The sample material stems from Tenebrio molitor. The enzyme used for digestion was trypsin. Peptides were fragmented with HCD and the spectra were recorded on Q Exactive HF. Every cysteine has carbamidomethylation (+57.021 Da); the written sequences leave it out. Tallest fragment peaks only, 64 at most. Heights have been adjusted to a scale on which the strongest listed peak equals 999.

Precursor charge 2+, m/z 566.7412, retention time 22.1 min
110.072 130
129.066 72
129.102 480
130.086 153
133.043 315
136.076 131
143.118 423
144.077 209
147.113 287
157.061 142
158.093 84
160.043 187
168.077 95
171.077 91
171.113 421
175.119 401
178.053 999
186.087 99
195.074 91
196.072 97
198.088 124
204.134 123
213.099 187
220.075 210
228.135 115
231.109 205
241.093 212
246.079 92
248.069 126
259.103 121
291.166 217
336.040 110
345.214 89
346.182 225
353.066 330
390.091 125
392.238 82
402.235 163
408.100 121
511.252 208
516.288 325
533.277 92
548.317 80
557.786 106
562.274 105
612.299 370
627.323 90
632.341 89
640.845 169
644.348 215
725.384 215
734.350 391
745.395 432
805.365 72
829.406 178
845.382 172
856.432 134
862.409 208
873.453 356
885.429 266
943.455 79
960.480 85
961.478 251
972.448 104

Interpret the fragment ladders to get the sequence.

Precursor m/z 566.7412 at 2+ works out to 1131.468 Da neutral mass.

Starting from water plus a proton (19.018), the y series reads from the C-terminus:
y1 147.113: +128.095 = K
y2 204.134: +57.021 = G
y3 291.166: +87.032 = S
y5 511.252: +220.086 = a mass that would fit G + Y
y6 612.299: +101.047 = T
y7 725.384: +113.085 = L/I
y9 972.448: +247.064 = a mass that would fit C(+57.02) + S
How far from the last y ion to MH+? 160.03 = C(+57.02)

The b series is read from the N-terminus and starts from a proton (1.007):
b2 248.069: +247.062 = a mass that would fit C(+57.02) + S
b3 408.100: +160.031 = C(+57.02)

b 248.069 plus y 972.448 differs from the neutral mass plus two protons by 87.03 = S

These singly charged ions give only part of the sequence: CSCLT(220.086 Da)SGK. L stands for leucine or isoleucine, which have the same mass.

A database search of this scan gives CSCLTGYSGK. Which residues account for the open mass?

Gap 220.086 -> GY (220.085)
Calculated mass 1131.469 Da; observed 1131.468 Da.

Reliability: very high
Fragment ions:
- y1-H2O, 129.10
- y1-NH3, 130.09
- a1, 133.04
- Imm-Y, 136.08
- y1, 147.11
- y2, 204.13
- a2, 220.08
- b2, 248.07
- y3, 291.17
- b3-H2O, 390.09
- b3, 408.10
- y5, 511.25
- y6, 612.30
- y7, 725.38
- y9, 972.45
Likely interfering peptide: AVVQSNMGPTK, charge 2, m/z 566.29; its peaks: b2 171.11, y3 345.21, y4 402.24, y5 533.28, y7 734.35, y8 862.41, y9 961.48